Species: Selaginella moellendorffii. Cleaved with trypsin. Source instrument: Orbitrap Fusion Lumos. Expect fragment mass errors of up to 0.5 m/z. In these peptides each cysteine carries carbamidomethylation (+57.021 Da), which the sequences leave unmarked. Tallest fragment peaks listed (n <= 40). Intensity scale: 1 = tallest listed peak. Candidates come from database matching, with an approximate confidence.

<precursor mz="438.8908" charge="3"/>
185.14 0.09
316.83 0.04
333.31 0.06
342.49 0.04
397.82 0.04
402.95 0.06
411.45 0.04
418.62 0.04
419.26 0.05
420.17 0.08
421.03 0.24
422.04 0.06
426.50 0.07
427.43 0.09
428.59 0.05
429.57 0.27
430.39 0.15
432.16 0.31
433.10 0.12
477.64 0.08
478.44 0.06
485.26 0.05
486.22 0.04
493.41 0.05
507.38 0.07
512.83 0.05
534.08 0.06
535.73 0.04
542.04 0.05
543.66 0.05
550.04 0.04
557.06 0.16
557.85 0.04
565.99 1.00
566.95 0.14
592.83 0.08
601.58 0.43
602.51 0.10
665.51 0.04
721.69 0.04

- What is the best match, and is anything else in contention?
  LAGAHVTATCGTR
Confidence: 98%
Competing matches: none in contention

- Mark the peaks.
  565.99 = y11²⁺, 601.58 = y12²⁺, 557.06 = y11-H2O²⁺, 185.14 = b2, 665.51 = y6

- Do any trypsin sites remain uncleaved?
  Zero.

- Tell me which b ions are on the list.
  b2.

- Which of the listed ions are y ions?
  y6, y11 and y12.

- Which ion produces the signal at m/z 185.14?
  Assignment for m/z 185.14: b2, i.e. the first 2 residues (LA), charge 1+.